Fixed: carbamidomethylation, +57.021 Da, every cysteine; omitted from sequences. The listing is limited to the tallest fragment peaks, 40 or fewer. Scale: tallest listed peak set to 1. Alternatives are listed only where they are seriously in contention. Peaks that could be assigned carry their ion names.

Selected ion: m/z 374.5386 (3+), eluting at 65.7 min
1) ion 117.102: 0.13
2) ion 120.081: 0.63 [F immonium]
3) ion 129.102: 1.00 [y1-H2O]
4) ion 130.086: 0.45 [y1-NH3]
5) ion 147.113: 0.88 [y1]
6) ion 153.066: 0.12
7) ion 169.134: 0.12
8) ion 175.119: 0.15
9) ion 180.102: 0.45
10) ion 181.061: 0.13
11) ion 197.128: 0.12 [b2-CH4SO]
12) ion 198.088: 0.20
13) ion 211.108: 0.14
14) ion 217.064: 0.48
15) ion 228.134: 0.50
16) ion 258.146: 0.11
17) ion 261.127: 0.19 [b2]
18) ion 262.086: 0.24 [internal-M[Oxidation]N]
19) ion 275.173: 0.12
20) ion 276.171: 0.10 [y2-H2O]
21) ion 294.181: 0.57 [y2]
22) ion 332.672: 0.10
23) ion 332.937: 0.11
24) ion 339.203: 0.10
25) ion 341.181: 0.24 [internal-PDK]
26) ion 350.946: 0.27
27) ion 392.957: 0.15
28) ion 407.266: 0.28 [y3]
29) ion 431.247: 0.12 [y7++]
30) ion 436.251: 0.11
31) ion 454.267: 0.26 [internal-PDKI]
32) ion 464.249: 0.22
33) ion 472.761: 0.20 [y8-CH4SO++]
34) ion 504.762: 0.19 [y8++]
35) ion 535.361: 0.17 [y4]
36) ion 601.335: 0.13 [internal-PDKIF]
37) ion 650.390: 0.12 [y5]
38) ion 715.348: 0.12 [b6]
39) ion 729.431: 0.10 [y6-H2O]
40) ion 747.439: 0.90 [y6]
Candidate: IM[Oxidation]NPDKIFK (99%)
Molecular formula: C51H84N12O14S
Explained intensity: 65%
Backbone bonds with an ion: 8 of 8
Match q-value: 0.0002
Source protein: D-lactate dehydrogenase [cytochrome] 1, mitochondrial (DLD1, P32891)
Location: 568-576
Species: Saccharomyces cerevisiae
Neutral mass: 1120.594 Da

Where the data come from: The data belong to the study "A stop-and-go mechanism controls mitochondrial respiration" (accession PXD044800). The sample was obtained from Saccharomyces cerevisiae. Experimental condition: material: mitochondria. Proteins were subjected to digestion with trypsin. Data acquired on Orbitrap Exploris 480.